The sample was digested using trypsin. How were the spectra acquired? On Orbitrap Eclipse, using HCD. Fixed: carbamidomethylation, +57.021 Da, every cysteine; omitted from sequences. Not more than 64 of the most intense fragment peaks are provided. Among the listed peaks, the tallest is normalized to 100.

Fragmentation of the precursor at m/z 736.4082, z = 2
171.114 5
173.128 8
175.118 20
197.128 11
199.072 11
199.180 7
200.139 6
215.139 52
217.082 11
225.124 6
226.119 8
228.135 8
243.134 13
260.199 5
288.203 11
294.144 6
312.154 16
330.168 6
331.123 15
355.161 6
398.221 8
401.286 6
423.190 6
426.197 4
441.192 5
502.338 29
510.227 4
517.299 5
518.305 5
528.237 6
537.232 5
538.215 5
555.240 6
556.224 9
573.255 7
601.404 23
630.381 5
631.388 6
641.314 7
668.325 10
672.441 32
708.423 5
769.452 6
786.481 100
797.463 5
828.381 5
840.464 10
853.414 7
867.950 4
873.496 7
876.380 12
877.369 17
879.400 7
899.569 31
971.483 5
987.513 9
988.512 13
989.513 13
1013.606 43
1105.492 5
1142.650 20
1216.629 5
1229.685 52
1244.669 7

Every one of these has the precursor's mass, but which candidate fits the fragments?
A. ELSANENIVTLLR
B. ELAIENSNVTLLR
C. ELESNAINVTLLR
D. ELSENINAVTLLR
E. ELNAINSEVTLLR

Which one? D, ELSENINAVTLLR. Matched b and y ions per candidate: 9 for A, 7 for B, 10 for C, 14 for D and 7 for E.

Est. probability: 0.99
Annotation: {"y7": 786.481, "a2": 215.139, "y11": 1229.685, "y9": 1013.606, "y6": 672.441, "y8": 899.569, "y4": 502.338, "y5": 601.404, "y1": 175.118, "y10": 1142.650, "b3-H2O": 312.154, "internal-SEN": 331.123, "b2": 243.134, "internal-SE": 217.082, "y2": 288.203, "internal-SE-H2O": 199.072, "b6-H2O": 668.325, "b5-NH3": 556.224, "internal-NI": 228.135, "b8-H2O": 853.414, "b5": 573.255, "b3": 330.168, "y7-NH3": 769.452, "b5-H2O": 555.240, "internal-NI-CO": 200.139, "b2-H2O": 225.124, "y3": 401.286, "internal-AV": 171.114, "b4-H2O": 441.192}
Probable second peptide in the scan: APQETYADIGGLDNQIQEIK [z=3] - y2 260.199, b4 426.197, y4 517.299, y5 630.381, b8 876.380, y8 987.513